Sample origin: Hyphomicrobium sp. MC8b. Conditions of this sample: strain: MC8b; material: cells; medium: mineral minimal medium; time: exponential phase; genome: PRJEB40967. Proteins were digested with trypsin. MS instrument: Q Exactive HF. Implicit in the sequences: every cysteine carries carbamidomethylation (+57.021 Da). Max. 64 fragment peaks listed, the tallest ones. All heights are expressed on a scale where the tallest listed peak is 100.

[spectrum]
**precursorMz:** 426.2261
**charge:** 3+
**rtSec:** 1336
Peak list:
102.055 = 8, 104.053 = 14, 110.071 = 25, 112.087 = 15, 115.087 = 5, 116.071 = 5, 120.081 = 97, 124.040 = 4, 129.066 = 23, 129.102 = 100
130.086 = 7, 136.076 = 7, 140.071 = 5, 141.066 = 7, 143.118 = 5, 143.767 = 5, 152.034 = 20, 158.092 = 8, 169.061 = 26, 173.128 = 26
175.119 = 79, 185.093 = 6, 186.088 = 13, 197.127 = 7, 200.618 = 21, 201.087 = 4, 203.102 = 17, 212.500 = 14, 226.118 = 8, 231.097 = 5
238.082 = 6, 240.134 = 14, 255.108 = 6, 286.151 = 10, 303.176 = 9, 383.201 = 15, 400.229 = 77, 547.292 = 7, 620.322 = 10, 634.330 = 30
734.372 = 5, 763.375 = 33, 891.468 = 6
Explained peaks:
imm. F	120.081
y1	175.119
y3	400.229
y6	763.375
y5	634.330
b2-NH3	169.061
y3++	200.618
y3-NH3	383.201
imm. R-NH3	112.087
b2	186.088
y2-NH3	286.151
y2	303.176
int PQ	226.118
imm. E	102.055
a2	158.092
y4	547.292
b3-H2O	255.108
y7	891.468
Candidates:
- GQSLKESFPQR	99%
PTMs: none; Chemical formula: C55H89N17O18; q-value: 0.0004